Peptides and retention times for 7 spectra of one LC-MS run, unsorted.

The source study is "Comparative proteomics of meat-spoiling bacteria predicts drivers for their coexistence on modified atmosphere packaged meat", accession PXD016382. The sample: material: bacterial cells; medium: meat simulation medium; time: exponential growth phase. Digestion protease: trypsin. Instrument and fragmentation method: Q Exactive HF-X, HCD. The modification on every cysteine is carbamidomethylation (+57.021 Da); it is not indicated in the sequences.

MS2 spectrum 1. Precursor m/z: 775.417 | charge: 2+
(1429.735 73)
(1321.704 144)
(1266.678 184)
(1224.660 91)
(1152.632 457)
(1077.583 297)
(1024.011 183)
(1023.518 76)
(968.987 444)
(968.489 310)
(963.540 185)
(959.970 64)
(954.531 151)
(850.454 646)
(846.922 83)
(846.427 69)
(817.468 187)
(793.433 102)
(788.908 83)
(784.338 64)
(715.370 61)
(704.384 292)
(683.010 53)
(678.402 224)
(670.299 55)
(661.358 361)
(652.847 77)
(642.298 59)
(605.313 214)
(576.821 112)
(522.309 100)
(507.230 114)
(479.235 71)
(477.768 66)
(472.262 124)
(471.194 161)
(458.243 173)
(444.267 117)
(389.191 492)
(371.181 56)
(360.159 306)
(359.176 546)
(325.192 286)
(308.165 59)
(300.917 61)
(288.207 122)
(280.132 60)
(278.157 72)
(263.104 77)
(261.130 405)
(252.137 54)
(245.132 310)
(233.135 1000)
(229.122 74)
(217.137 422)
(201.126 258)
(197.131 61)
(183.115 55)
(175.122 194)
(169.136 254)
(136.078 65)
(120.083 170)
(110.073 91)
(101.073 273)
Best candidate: EVPFNIGDGVSFIR (prob. 99%)
Interpreted peaks:
- y1, 175.122
- y2, 288.207
- y4, 522.309
- y6, 678.402
- y7, 793.433
- y8, 850.454
- y9, 963.540
- y10, 1077.583
- y11, 1224.660
- y12, 1321.704
- y12^2+, 661.358
- b2, 229.122
- y12-NH3^2+, 652.847
- b3-H2O, 308.165
- a2, 201.126
- PFN internal, 359.176
- PFNI internal, 472.262
- immonium F, 120.083
RT: 59.4 min

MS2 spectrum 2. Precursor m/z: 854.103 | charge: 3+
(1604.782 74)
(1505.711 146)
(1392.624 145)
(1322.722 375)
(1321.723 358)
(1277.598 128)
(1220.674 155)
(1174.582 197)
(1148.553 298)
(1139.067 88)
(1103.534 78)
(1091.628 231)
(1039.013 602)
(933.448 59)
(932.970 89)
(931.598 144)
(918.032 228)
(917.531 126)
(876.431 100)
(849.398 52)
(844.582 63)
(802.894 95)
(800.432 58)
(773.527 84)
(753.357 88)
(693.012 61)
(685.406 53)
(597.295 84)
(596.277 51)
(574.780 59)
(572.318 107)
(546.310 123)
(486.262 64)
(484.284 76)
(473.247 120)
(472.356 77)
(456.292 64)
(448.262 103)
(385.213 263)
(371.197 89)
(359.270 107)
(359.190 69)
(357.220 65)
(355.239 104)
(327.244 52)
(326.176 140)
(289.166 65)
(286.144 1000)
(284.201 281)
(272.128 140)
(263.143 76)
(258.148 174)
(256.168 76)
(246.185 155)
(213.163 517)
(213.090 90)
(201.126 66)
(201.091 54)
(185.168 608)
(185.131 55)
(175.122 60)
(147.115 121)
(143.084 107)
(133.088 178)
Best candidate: VLAAEPDLFVLDEPTTGMDKENR (prob. 99%)
Interpreted peaks:
- y1, 175.122
- y2, 289.166
- y4, 546.310
- y7, 849.398
- y10, 1148.553
- y10^2+, 574.780
- y11, 1277.598
- y12, 1392.624
- y13, 1505.711
- y13^2+, 753.357
- y14, 1604.782
- y14^2+, 802.894
- y15^2+, 876.431
- y16^2+, 932.970
- y18^2+, 1039.013
- y19^2+, 1103.534
- y21^2+, 1174.582
- b2, 213.163
- b3, 284.201
- b4, 355.239
- b5, 484.284
- a2, 185.168
- a4, 327.244
- LAA internal, 256.168
- AAE internal, 272.128
- PDL internal, 326.176
- PDLF internal, 473.247
- PDLFV internal, 572.318
- PDLFVL internal, 685.406
Likely interfering peptide: DGLVTECSASTLLIVK [z=2] - y1 147.115, y2 246.185, b3 286.144, y3 359.270, b4 385.213, y4 472.356, b5 486.262, y7 773.527, y9 931.598, y10 1091.628, y11 1220.674, y12 1321.723
RT: 56.2 min

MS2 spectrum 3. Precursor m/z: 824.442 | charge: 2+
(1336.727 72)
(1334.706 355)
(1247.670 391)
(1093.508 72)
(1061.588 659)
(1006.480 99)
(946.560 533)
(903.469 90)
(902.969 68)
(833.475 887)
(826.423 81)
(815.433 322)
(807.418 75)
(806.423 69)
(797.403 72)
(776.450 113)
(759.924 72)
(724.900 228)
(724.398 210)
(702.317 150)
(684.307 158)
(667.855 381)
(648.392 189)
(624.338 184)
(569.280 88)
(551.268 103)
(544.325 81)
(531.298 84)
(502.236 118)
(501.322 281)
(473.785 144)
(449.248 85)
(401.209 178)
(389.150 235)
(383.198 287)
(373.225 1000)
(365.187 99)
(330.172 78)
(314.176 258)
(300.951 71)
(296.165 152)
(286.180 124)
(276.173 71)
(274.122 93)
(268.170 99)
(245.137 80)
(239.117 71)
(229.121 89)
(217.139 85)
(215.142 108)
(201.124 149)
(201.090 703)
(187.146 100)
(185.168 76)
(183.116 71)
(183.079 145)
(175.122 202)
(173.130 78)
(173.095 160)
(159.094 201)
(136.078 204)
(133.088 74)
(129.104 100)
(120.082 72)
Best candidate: EALSWDIGQFKPTR (prob. 99%)
Interpreted peaks:
- y1, 175.122
- y2, 276.173
- y3, 373.225
- y4, 501.322
- y5, 648.392
- y6, 776.450
- y7, 833.475
- y8, 946.560
- y8^2+, 473.785
- y9, 1061.588
- y9^2+, 531.298
- y10, 1247.670
- y10^2+, 624.338
- y11, 1334.706
- y11^2+, 667.855
- y12^2+, 724.398
- y13^2+, 759.924
- b2, 201.090
- b3, 314.176
- b4, 401.209
- b6, 702.317
- b2-H2O, 183.079
- b3-H2O, 296.165
- b4-H2O, 383.198
- b5-H2O, 569.280
- b6-H2O, 684.307
- a2, 173.095
- a3, 286.180
- prec-H2O^2+, 815.433
- LS-CO internal, 173.130
- LS-H2O internal, 183.116
- LS internal, 201.124
- DI internal, 229.121
- SW internal, 274.122
- SWD internal, 389.150
- LSWD internal, 502.236
- immonium F, 120.082
- immonium W, 159.094
- y12^2+ isotope, 724.900
RT: 51.3 min

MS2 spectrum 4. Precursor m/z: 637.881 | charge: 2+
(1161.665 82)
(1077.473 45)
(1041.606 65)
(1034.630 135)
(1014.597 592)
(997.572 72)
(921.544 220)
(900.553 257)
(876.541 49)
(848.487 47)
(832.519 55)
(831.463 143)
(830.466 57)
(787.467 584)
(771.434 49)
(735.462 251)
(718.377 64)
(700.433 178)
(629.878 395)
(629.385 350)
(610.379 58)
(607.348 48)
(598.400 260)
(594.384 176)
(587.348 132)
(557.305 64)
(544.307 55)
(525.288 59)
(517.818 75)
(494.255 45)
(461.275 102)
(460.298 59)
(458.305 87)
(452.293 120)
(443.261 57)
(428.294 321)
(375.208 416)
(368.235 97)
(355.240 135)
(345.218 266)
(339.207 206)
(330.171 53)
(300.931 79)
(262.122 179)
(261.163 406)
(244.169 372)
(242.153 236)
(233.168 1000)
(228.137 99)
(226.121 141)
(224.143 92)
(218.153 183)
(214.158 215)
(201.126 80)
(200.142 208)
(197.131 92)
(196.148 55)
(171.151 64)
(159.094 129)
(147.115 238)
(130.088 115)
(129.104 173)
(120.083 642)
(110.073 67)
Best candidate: LFNLSLEITPK (prob. 99%)
Interpreted peaks:
- y1, 147.115
- y2, 244.169
- y3, 345.218
- y4, 458.305
- y5, 587.348
- y6, 700.433
- y7, 787.467
- y8, 900.553
- y9, 1014.597
- y10, 1161.665
- b2, 261.163
- b3, 375.208
- y1-H2O, 129.104
- y1-NH3, 130.088
- y9-NH3, 997.572
- a2, 233.168
- NL-CO internal, 200.142
- LS internal, 201.126
- NL internal, 228.137
- FN internal, 262.122
- SLE internal, 330.171
- immonium F, 120.083
RT: 58.2 min

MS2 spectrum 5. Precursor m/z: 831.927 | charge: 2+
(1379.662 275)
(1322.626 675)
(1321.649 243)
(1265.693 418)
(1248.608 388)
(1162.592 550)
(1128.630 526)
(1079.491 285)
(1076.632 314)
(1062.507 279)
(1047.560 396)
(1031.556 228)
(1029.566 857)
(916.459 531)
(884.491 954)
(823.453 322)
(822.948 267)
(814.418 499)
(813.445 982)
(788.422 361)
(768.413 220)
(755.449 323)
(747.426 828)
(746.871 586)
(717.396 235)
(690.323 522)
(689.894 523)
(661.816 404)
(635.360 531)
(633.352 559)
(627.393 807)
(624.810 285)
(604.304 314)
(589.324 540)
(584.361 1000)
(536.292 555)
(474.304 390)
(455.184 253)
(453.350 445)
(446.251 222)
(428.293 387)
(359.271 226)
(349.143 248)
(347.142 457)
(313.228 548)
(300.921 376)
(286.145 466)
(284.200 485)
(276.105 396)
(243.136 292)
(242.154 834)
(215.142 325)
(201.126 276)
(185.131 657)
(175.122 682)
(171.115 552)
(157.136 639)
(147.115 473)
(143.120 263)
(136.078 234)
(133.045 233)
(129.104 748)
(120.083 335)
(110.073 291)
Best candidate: AVIMGCFHYPAQLR (prob. 99%)
Interpreted peaks:
- y1, 175.122
- y5, 584.361
- y6, 747.426
- y7, 884.491
- y8, 1031.556
- y10, 1248.608
- y10^2+, 624.810
- y11, 1379.662
- y11^2+, 690.323
- y12^2+, 746.871
- b2, 171.115
- b3, 284.200
- b9, 1079.491
- a2, 143.120
- immonium H, 110.073
- immonium F, 120.083
- immonium C(cam), 133.045
- immonium Y, 136.078
Likely interfering peptide: AIGVCNYEQPLLER [z=2] - b2 185.131, b3 242.154, y5 627.393, y6 755.449, y8 1047.560, y10 1321.649
RT: 49.4 min

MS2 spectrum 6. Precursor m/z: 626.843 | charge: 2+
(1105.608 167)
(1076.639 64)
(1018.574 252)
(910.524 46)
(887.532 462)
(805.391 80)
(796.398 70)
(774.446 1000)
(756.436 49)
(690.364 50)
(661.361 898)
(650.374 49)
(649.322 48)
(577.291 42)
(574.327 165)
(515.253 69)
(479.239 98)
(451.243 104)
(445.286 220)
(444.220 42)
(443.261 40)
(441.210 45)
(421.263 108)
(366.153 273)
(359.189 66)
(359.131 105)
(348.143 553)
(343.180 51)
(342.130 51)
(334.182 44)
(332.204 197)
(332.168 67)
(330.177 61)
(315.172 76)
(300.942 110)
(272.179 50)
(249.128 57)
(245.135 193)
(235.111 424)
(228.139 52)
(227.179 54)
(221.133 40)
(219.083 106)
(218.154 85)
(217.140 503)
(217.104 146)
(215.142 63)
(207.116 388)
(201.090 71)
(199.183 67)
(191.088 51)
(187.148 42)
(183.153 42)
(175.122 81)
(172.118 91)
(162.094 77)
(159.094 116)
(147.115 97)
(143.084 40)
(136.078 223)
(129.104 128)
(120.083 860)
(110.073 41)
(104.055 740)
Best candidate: FSMLLSELNAK (prob. 99%)
Interpreted peaks:
- y1, 147.115
- y2, 218.154
- y4, 445.286
- y5, 574.327
- y6, 661.361
- y7, 774.446
- y8, 887.532
- y9, 1018.574
- y10, 1105.608
- b2, 235.111
- b3, 366.153
- b4, 479.239
- y1-H2O, 129.104
- y3-NH3, 315.172
- y7-H2O, 756.436
- b3-H2O, 348.143
- a2, 207.116
- a4, 451.243
- SM-CO internal, 191.088
- LL-CO internal, 199.183
- ML-CO internal, 217.140
- SM internal, 219.083
- LL internal, 227.179
- LN internal, 228.139
- ML internal, 245.135
- SML internal, 332.168
- immonium M, 104.055
- immonium F, 120.083
RT: 55.6 min

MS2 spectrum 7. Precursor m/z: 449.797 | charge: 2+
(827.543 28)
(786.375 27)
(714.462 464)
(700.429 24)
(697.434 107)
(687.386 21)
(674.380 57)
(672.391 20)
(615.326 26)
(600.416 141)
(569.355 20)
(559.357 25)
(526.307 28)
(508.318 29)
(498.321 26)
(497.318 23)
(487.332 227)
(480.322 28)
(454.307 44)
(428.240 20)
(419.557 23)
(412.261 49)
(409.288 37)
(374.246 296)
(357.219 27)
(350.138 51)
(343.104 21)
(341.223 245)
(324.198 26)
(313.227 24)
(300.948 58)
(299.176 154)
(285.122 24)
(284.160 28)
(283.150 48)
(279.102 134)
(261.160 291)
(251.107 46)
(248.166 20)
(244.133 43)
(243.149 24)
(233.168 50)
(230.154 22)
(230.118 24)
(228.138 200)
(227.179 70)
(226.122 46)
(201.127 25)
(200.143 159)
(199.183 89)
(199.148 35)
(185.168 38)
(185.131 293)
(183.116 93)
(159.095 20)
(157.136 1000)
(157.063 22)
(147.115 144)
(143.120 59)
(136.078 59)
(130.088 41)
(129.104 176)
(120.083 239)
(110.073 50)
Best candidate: ALNLILNK (prob. 99%)
Interpreted peaks:
- y1, 147.115
- y2, 261.160
- y3, 374.246
- y4, 487.332
- y5, 600.416
- y6, 714.462
- y7, 827.543
- b2, 185.131
- b3, 299.176
- b4, 412.261
- y1-H2O, 129.104
- y1-NH3, 130.088
- y2-H2O, 243.149
- y2-NH3, 244.133
- y3-NH3, 357.219
- y6-NH3, 697.434
- b5-NH3, 508.318
- a2, 157.136
- LI-CO internal, 199.183
- LN-CO internal, 200.143
- LI internal, 227.179
- LN internal, 228.138
- LNL internal, 341.223
- LNLI internal, 454.307
RT: 47.1 min